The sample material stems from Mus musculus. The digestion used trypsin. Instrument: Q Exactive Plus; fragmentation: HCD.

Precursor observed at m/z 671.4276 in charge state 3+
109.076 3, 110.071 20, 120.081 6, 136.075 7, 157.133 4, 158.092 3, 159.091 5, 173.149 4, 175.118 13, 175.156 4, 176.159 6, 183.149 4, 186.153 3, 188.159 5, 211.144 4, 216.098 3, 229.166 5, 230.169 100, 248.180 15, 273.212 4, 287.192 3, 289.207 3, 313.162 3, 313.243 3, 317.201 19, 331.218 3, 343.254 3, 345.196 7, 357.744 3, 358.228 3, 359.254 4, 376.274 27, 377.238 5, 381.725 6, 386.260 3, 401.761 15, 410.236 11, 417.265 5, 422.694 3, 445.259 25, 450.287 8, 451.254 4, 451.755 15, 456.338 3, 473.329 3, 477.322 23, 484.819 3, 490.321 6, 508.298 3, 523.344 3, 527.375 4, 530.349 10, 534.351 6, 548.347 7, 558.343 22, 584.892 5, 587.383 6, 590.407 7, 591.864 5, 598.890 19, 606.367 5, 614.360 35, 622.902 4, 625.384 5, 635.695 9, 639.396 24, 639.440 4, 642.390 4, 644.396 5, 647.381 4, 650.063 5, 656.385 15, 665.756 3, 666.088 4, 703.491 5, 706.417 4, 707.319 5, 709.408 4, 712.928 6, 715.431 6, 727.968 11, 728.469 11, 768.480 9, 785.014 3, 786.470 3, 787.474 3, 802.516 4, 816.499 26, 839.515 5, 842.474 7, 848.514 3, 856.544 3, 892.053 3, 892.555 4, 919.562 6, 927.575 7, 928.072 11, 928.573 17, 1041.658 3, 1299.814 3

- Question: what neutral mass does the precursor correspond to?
  Mass (neutral) 2011.261 Da, computed as (m/z − 1.00728) × 3.

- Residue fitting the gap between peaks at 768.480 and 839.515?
  A residue mass of 71.037, that of alanine (A), matches the observed gap of 71.035.

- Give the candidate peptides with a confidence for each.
  - (tmt)-SQLPIAK(tmt)PLETK(tmt) 99%

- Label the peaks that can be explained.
  * 230.17 = intact tag
* 376.27 = y1
* 816.50 = y5
* 445.26 = b2
* 477.32 = y2
* 558.34 = b3
* 598.89 = b7^2+
* 317.20 = b1
* 728.47 = y9^2+ 13C
* 727.97 = y9^2+
* 530.35 = a3
* 768.48 = b5
* 587.38 = y6^2+
* 606.37 = y3
* 839.52 = b6
* 417.27 = a2
* 639.44 = internal PIAK(tmt)
* 622.90 = y7^2+
* 666.09 = parent-17^3+ 13C
* 289.21 = a1
* 523.34 = y10^3+
* 665.76 = parent-17^3+